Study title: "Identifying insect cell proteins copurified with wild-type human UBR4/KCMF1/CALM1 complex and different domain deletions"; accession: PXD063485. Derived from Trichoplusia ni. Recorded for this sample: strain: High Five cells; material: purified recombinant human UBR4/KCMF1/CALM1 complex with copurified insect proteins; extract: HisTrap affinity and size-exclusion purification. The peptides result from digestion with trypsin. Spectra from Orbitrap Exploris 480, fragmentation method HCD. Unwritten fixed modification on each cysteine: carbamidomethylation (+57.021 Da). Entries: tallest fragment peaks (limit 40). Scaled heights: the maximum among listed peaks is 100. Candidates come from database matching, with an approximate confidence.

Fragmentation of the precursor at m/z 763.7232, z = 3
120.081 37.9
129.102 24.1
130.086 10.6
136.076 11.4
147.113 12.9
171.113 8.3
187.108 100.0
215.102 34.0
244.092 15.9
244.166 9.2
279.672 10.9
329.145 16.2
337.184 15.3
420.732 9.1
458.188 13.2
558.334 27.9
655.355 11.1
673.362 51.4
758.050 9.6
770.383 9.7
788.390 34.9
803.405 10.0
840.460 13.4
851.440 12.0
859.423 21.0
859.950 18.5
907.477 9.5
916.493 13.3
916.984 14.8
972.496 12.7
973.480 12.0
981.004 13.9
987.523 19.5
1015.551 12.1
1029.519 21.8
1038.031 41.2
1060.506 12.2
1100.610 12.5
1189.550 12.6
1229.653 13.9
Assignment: DVNELLRFIESNADN(+0.98)GRTPK, 0.99
Modified residues: deamidation on N15
Molecular formula: C97H157N29O35
Theoretical neutral mass: 2288.1397 Da
Error: +3.5 ppm
Share of listed intensity explained: 94%
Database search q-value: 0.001
Order taken from the database: D1-V2, G16-T18
Annotation:
120.081 37.9 [imm F]
129.102 24.1 [y1-H2O]
130.086 10.6 [y1-NH3]
136.076 11.4 [unassigned]
147.113 12.9 [y1]
171.113 8.3 [unassigned]
187.108 100.0 [a2]
215.102 34.0 [b2]
244.092 15.9 [int. NE]
244.166 9.2 [y2]
279.672 10.9 [y5^2]
329.145 16.2 [b3]
337.184 15.3 [y6^2]
420.732 9.1 [b7^2]
458.188 13.2 [b4]
558.334 27.9 [y5]
655.355 11.1 [y6-H2O]
673.362 51.4 [y6]
758.050 9.6 [prec-NH3^3]
770.383 9.7 [y7-H2O]
788.390 34.9 [y7]
803.405 10.0 [y14^2]
840.460 13.4 [b7]
851.440 12.0 [y15-NH3^2]
859.423 21.0 [y8]
859.950 18.5 [y15^2]
907.477 9.5 [y16-H2O^2]
916.493 13.3 [y16^2]
916.984 14.8 [unassigned]
972.496 12.7 [y17-NH3^2]
973.480 12.0 [y9]
981.004 13.9 [y17^2]
987.523 19.5 [b8]
1015.551 12.1 [unassigned]
1029.519 21.8 [y18-NH3^2]
1038.031 41.2 [y18^2]
1060.506 12.2 [y10]
1100.610 12.5 [b9]
1189.550 12.6 [y11]
1229.653 13.9 [b10]